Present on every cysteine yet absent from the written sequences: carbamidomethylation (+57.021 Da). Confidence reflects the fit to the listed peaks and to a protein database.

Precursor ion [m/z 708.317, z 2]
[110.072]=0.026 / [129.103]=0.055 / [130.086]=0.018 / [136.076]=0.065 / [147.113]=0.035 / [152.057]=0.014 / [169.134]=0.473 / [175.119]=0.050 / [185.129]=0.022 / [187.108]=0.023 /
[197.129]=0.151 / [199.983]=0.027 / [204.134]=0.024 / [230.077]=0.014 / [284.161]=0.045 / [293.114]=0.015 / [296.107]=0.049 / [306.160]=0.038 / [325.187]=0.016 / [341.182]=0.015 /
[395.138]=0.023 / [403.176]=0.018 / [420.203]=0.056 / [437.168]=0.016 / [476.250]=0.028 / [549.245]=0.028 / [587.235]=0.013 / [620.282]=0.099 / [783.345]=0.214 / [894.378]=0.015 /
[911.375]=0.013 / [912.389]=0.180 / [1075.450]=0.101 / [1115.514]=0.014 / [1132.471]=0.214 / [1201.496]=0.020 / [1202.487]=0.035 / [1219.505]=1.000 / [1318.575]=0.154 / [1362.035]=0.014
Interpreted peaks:
mz,ion
175.119,y1
306.160,y2
420.203,y3
549.245,y4
620.282,y5
783.345,y6
912.389,y7
1075.450,y8
1132.471,y9
1219.505,y10
1318.575,y11
197.129,b2
284.161,b3
341.182,b4
403.176,y3-NH3
894.378,y7-H2O
1201.496,y10-H2O
1202.487,y10-NH3
169.134,a2
187.108,int(VS)
293.114,int(YE)
437.168,int(SGYE)
136.076,immonium Y
Interpretation: PVSGYEYAENMR
Estimated confidence: secure
PTMs: none; Chemical formula: C61H90N16O21S; Bond coverage: 11 of 11; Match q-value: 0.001; Protein match: Thioredoxin reductase (trxB, A0A0B7GWQ5); Location: 57-68; Neutral mass: 1414.619 Da; Peptide ends: one end was not made by the enzyme; Order taken from the database: none

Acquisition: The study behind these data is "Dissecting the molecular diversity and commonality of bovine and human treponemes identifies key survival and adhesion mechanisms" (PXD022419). Conditions of this sample: organism: Treponema phagedenis; material: cell pellet. Proteins were proteolysed with trypsin. These spectra were measured on Q Exactive.